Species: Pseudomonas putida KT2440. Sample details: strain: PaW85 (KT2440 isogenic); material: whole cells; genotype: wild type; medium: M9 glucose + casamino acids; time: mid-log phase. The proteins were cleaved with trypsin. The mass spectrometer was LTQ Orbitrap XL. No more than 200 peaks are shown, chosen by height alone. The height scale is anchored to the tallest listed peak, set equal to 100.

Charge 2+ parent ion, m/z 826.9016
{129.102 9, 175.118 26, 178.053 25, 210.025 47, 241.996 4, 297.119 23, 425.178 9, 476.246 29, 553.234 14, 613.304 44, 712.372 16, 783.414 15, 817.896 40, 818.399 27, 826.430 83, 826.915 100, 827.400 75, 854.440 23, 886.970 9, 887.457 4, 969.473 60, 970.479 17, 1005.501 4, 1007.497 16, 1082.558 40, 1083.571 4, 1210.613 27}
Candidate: EGQQQIDAAVHSVDR
Certainty: 0.99
Alternative assignments: none found
Molecular formula: C67H109N23O26
Calculated monoisotopic mass: 1651.7914 Da
Precursor mass error: -1.7 ppm
Intensity explained: 52%
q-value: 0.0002
From protein: Methyl-accepting chemotaxis transducer (PP_0584, Q88QB0)
Position in protein: 441-455
Species: Pseudomonas putida
Residues whose order the peaks leave open: E1-Q4, S12-D14
Marked peaks:
- y1, 175.12
- y4, 476.25
- y5, 613.30
- y6, 712.37
- y7, 783.41
- y8, 854.44
- y9, 969.47
- y10, 1082.56
- y11, 1210.61
- b3-H2O, 297.12
- b4-H2O, 425.18
- b5-H2O, 553.23
- prec-H2O(2+), 817.90
- prec-H2O(2+) M+1, 818.40
- y9 M+1, 970.48